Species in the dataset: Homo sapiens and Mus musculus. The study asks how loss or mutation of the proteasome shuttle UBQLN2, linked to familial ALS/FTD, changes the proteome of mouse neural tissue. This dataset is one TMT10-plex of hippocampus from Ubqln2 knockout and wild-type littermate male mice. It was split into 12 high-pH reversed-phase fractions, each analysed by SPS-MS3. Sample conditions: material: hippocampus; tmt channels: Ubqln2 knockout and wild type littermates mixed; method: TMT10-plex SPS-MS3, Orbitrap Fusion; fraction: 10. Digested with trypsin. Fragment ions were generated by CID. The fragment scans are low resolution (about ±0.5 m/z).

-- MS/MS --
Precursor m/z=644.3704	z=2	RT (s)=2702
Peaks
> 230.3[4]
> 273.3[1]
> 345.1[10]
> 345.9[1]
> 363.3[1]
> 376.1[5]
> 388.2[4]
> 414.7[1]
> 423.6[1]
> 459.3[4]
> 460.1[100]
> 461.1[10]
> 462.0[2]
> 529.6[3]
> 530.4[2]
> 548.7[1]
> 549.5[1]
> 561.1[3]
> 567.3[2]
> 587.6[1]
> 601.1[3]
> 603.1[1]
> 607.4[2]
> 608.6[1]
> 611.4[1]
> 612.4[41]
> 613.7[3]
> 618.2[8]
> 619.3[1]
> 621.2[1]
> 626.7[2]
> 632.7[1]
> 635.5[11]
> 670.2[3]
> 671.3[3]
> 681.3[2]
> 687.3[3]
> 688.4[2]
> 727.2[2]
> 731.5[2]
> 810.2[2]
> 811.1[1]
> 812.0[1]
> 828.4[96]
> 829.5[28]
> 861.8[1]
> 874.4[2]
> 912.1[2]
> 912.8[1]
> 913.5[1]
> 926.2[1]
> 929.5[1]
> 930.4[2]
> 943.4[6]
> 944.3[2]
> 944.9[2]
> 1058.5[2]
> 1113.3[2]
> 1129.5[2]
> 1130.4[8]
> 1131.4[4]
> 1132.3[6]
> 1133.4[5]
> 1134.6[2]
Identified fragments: 376.1 y1 +K(tmt) | 561.1 y3 +GQ | 618.2 y4 +G | 828.4 y6 +PL | 943.4 y7 +D | 345.1 b1 +(tmt)-D | 460.1 b2 +D | 670.2 b4 +PL | 635.5 p-H2O 2+ | 461.1 b2 isotope | 619.3 y4 isotope | 829.5 y6 isotope | 944.3 y7 isotope
Match: (tmt)-DDPLGGQK(tmt)
Reliability: high, 99%
Modifications: a TMT 6/10/11-plex tag on the N-terminus and a TMT 6/10/11-plex tag on K8
Molecular formula: C50[13C]8H96N12[15N]2O18
Mass error: +2.0 ppm
Explained intensity: 66%
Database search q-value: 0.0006
Residues the ladder does not order: P3-L4, G6-Q7